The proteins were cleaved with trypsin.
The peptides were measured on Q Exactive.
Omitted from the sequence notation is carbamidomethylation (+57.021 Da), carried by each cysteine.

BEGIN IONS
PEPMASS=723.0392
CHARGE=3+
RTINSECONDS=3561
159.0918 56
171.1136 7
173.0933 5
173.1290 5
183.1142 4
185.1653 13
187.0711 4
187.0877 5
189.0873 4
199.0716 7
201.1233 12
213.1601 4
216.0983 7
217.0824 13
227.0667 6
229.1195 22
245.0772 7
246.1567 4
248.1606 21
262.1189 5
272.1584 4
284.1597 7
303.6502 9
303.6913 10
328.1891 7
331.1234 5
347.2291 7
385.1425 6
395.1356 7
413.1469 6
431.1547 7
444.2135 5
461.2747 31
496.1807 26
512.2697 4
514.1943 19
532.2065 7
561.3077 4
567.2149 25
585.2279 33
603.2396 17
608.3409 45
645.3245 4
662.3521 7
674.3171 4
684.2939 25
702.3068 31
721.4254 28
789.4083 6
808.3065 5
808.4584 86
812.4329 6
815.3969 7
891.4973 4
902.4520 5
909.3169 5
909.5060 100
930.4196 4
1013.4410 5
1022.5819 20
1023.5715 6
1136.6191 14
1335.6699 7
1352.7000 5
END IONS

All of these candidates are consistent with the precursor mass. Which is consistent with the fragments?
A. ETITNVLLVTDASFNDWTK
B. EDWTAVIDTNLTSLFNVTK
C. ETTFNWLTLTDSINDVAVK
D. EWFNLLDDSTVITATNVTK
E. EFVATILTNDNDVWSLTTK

The peptide is EDWTAVIDTNLTSLFNVTK (B). Matched b and y ions: 1 for A, 17 for B, 0 for C, 3 for D and 1 for E.

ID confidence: 99%
Interpreted peaks: W immonium at 159.0918 | int. AV at 171.1136 | int. TA at 173.0933 | int. SL-CO at 173.1290 | int. SL-H2O at 183.1142 | int. VI-CO at 185.1653 | int. TS at 189.0873 | int. SL at 201.1233 | int. VI at 213.1601 | int. TN at 216.0983 | a2 at 217.0824 | b2-H2O at 227.0667 | int. ID at 229.1195 | b2 at 245.0772 | y2 at 248.1606 | int. FN at 262.1189 | int. TAV at 272.1584 | int. VID at 328.1891 | int. DTN at 331.1234 | y3 at 347.2291 | b3-H2O at 413.1469 | b3 at 431.1547 | y4 at 461.2747 | b4-H2O at 514.1943 | b4 at 532.2065 | b5-H2O at 585.2279 | b5 at 603.2396 | y5 at 608.3409 | a6 at 674.3171 | b6-H2O at 684.2939 | b6 at 702.3068 | y6 at 721.4254 | y7 at 808.4584 | b7 at 815.3969 | y8-H2O at 891.4973 | y8 at 909.5060 | b8 at 930.4196 | b9-H2O at 1013.4410 | y9 at 1022.5819 | y10 at 1136.6191 | y12-NH3 at 1335.6699 | y12 at 1352.7000